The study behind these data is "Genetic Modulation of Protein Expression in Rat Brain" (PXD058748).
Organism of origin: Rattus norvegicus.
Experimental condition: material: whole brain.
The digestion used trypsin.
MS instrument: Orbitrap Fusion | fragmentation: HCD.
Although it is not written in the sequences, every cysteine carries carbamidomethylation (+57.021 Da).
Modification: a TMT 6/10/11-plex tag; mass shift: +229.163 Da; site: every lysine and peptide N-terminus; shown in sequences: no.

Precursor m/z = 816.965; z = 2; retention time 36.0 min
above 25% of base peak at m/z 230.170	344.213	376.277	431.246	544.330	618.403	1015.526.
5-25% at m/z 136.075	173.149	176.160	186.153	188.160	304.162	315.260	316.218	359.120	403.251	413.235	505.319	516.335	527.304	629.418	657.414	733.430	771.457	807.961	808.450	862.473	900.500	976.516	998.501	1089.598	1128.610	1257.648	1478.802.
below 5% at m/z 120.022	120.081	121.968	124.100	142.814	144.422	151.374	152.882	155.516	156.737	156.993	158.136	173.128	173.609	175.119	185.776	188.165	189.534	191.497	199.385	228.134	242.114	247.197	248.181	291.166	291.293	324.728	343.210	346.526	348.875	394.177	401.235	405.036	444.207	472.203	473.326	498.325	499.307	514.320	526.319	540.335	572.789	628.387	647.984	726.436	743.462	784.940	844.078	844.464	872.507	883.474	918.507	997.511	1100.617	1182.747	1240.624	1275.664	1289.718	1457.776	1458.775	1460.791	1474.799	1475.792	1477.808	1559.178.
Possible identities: {"NSLLNEDLEK": "confident"}
Modified residues: only the fixed ones | Chemical formula: C65[13C]8H123N15[15N]2O24 | Calculated mass: 1631.9136 Da | Explained intensity: 75% | Backbone bonds with an ion: 9 of 9 | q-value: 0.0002 | Observed mass: 1631.915 Da | Order not fixed by the main ion series: none
Ion assignments:
y1	376.277
y2	505.319
y3	618.403
y4	733.430
y5	862.473
y6	976.516
y7	1089.598
y9	1289.718
b1	344.213
b2	431.246
b3	544.330
b4	657.414
b5	771.457
b6	900.500
b7	1015.526
b8	1128.610
b9	1257.648
y5-H2O	844.464
b2-H2O	413.235
b3-H2O	526.319
b3-NH3	527.304
b6-NH3	883.474
b7-H2O	997.511
b7-NH3	998.501
b9-NH3	1240.624
a1	316.218
a2	403.251
a3	516.335
a4	629.418
a5	743.462
a6	872.507
a8	1100.617
prec-H2O++	807.961
prec-NH3++	808.450
LN internal	228.134
NED internal	359.120
LNED internal	472.203
cleaved tag	230.170